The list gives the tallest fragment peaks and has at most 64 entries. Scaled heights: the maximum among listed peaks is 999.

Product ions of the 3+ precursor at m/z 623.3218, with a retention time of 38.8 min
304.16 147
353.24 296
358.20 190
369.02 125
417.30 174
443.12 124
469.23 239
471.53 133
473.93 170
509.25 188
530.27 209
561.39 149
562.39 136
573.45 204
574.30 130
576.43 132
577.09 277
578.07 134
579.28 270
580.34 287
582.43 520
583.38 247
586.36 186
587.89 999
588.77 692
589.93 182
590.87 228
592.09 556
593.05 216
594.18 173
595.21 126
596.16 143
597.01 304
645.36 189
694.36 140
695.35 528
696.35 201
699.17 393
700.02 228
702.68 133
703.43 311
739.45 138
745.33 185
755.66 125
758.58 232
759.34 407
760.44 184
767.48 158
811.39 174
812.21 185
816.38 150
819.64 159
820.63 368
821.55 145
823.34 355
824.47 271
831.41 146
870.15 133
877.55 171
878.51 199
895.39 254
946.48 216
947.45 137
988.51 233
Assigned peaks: 580.34 -> y5, 695.35 -> y6 +D, 823.34 -> y7 +Q, 576.43 -> y10(2+) +DNV, 699.17 -> y12(2+) +K[+4.0251]N, 820.63 -> y14(2+) +EI, 358.20 -> b3 +IDE, 946.48 -> b8, 473.93 -> b8(2+), 696.35 -> y6+i, 947.45 -> b8+i
Top candidate: IDEIK[+4.0251]NDNVQDTAEQK[+4.0251] [99%]
Chemical formula: C76H118[2H]8N22O32
Theoretical neutral mass: 1866.9411 Da
Error: +1.3 ppm
Explained intensity: 20%
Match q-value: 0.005
Protein's organism: Homo sapiens
Order not shown by the fragments: I1-D2, K5-N6, D7-N8, T12-K16

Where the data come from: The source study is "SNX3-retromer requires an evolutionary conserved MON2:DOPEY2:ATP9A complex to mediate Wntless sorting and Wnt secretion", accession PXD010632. Derived from Homo sapiens. Proteolysis was carried out with trypsin. The peptide ions were fragmented by CID; the mass spectrometer was LTQ Orbitrap Velos. Low-resolution MS/MS; allow 0.5 m/z on fragment masses.